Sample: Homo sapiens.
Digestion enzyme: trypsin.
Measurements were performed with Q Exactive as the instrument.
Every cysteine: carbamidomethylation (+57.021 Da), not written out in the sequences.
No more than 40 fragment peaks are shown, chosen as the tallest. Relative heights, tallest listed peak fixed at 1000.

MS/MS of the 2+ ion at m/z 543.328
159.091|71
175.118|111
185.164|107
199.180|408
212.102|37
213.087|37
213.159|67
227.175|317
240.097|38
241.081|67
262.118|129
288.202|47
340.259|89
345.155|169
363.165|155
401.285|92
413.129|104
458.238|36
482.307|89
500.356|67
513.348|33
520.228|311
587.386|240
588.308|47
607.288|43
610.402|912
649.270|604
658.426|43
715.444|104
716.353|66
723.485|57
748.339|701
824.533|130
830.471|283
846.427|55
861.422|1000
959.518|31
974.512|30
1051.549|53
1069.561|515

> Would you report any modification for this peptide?
No, none to report.

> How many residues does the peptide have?
Residues: 9.

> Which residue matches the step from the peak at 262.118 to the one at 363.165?
The residue mass of threonine (T) is 101.048, which matches the gap of 101.047.

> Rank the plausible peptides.
FNTIPPLRK
Confidence: secure, 99%

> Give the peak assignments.
y(5)	610.402
b(3)-H2O	345.155
b(3)	363.165
y(7)	824.533
b(2)	262.118
y(6)	723.485
b(4)-H2O	458.238
y(4)	513.348